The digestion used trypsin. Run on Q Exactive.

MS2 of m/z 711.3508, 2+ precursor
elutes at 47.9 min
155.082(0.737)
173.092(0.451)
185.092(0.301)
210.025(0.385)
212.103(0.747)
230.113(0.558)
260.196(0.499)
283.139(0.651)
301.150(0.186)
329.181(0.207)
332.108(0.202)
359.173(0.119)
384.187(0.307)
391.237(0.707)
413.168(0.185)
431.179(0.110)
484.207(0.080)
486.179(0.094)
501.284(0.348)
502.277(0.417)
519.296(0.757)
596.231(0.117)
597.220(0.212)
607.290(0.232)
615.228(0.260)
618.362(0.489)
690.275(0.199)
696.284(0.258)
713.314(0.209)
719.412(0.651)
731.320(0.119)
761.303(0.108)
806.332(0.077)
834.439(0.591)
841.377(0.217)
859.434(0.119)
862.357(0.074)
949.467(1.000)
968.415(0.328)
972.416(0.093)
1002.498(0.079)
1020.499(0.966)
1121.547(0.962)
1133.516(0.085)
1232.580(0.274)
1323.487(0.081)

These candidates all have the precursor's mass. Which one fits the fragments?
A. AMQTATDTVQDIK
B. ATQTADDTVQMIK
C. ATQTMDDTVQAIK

B.

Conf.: 0.99
Labelled peaks: 155.08 (b2-H2O); 173.09 (b2); 212.10 (internal TQ-H2O); 230.11 (internal TQ); 260.20 (y2); 283.14 (b3-H2O); 301.15 (b3); 329.18 (internal TVQ); 332.11 (internal DDT); 359.17 (internal VQM); 384.19 (b4-H2O); 391.24 (y3); 431.18 (internal DDTV); 501.28 (y4-H2O); 519.30 (y4); 618.36 (y5); 719.41 (y6); 834.44 (y7); 949.47 (y8); 1002.50 (y9-H2O); 1020.50 (y9); 1121.55 (y10); 1232.58 (y11-NH3)